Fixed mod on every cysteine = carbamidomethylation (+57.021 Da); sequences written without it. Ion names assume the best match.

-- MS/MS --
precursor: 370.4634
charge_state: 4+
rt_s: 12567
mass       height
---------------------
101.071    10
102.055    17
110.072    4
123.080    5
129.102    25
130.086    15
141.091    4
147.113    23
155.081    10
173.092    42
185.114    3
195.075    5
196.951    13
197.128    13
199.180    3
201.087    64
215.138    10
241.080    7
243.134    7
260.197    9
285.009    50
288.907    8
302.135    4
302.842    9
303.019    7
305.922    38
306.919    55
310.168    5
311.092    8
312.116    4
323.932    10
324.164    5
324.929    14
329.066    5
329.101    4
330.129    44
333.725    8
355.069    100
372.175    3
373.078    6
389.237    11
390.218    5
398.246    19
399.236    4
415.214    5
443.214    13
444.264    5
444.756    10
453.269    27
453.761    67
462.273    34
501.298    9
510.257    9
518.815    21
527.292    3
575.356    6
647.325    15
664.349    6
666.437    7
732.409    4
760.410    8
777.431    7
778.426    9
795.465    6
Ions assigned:
147.113	y(1)+ +K
260.197	y(2)+ +L
666.437	y(5)+ +LRH
333.725	y(5)++
398.246	y(6)++ +E
462.273	y(7)++ +Q
518.815	y(8)++ +L
575.356	y(9)++ +L
201.087	b(2)+ +AE
330.129	b(3)+ +E
443.214	b(4)+ +L
129.102	y(1)-H2O+
130.086	y(1)-NH3+
389.237	y(6)-H2O++
453.269	y(7)-H2O++
453.761	y(7)-NH3++
312.116	b(3)-H2O+
173.092	a(2)+
302.135	a(3)+
415.214	a(4)+
215.138	int(EL-CO)
243.134	int(EL)
372.175	int(EEL)
399.236	int(ELR)
527.292	int(QELR)
101.071	imm. Q
102.055	imm. E
110.072	imm. H
Likeliest peptide: AEELLQELRHLK
P(correct): 0.99
Modified residues: none
Monoisotopic mass: 1477.8253 Da
Share of listed intensity explained: 51%
Backbone bonds with an ion: 8 of 11
Organism: Homo sapiens

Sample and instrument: organism=Homo sapiens. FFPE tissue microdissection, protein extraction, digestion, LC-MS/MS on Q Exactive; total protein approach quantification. Experimental condition: material: colorectal tissue, microdissected cells (FFPE); clinical group: normal mucosa. The protease used was trypsin. Fragment ions were generated by HCD.